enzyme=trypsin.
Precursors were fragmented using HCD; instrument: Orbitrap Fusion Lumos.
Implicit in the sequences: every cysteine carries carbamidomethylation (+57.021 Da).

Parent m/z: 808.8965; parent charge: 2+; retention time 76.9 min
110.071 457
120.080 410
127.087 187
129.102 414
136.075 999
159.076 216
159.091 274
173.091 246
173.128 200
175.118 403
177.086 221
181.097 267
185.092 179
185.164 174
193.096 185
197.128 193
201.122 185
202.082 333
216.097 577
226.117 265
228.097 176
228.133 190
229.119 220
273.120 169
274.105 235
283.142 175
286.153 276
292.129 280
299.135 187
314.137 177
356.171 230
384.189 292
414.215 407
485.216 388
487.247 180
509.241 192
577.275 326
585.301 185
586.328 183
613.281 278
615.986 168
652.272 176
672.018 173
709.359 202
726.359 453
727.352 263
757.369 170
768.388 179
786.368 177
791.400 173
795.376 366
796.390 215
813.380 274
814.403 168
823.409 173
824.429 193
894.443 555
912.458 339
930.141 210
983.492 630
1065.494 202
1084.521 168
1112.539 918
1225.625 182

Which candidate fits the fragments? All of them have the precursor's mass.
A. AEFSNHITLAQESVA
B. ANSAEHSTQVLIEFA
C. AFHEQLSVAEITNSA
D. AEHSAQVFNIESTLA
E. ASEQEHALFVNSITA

AFHEQLSVAEITNSA, candidate C. Series b and y, matched ions: 1 for A, 1 for B, 10 for C, 1 for D and 2 for E.

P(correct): 99%
Peaks accounted for: b10 at 1112.539, b9 at 983.492, b8-H2O at 894.443, Imm-H at 110.071, b6 at 726.359, Imm-F at 120.080, b4 at 485.216, b7-H2O at 795.376, b8 at 912.458, b5 at 613.281, b7 at 813.380, y3-NH3 at 274.105, b3 at 356.171, y2 at 177.086, y2-H2O at 159.076, b11 at 1225.625, y5-H2O at 487.247, y3-H2O at 273.120